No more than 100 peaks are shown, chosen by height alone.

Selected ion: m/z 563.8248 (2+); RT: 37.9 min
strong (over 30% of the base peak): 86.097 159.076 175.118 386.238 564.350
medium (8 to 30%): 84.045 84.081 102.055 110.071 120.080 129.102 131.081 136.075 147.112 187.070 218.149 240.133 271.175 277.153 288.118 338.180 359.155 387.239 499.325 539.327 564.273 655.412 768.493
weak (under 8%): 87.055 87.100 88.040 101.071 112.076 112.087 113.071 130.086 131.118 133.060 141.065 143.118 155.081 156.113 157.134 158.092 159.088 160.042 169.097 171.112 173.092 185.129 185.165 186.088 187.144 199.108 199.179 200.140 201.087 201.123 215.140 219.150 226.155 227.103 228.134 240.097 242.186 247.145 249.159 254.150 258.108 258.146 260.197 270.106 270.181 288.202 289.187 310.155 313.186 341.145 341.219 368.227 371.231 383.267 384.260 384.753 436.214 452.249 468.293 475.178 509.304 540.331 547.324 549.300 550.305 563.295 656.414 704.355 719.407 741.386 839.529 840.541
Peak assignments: y1 +K (147.112); y2 +A (218.149); y3 +A (289.187); y4 +P (386.238); y5 +I (499.325); y6 +K(+27.99) (655.412); y7 +L (768.493); y7^2+ (384.753); y8 +A (839.529); b2 +TG (159.076); b3 +E (288.118); b4 +A (359.155); y1-18 (129.102); y1-17 (130.086); y2-18 (200.140); y2-17 (201.123); y3-18 (271.175); y4-18 (368.227); b2-18 (141.065); b3-18 (270.106); b4-18 (341.145); a2 (131.081); int(GEA-18) (240.097); int(PAA) (240.133); int(GEA) (258.108); int(ALK(+27.99)) (341.219); int(LK(+27.99)I) (383.267); E-18 immonium (84.045); K-17 immonium (84.081); L/I immonium (86.097); E immonium (102.055); L/I immonium isotope (87.100); y4 isotope (387.239); y6 isotope (656.414)
Peptide: TGEALK(+27.99)IPAAK - 0.90
Modified residues: formylation on K6
Calculated monoisotopic mass: 1125.6394 Da
Precursor mass error: -3.8 ppm
Matched intensity: 46%
Cleavages seen: 9 of 10
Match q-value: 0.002
Species: Nitrospira moscoviensis
Precursor neutral mass: 1125.635 Da

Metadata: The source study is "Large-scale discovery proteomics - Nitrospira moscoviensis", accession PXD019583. Sample from Nitrospira moscoviensis. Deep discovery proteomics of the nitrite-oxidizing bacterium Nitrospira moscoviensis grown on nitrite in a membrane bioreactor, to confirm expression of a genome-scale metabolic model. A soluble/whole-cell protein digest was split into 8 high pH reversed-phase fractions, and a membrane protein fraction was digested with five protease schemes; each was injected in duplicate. Recorded for this sample: run type: fraction series; strain: M-1; genome: NZ_CP011801.1; material: cells; medium: NOB mineral salts medium with nitrite; setting: membrane bioreactor, steady state; extract: soluble protein fraction, high pH reversed-phase fractionated; fraction: high pH fraction 3. Proteolysis: trypsin. Mass spectrometer used: Q Exactive.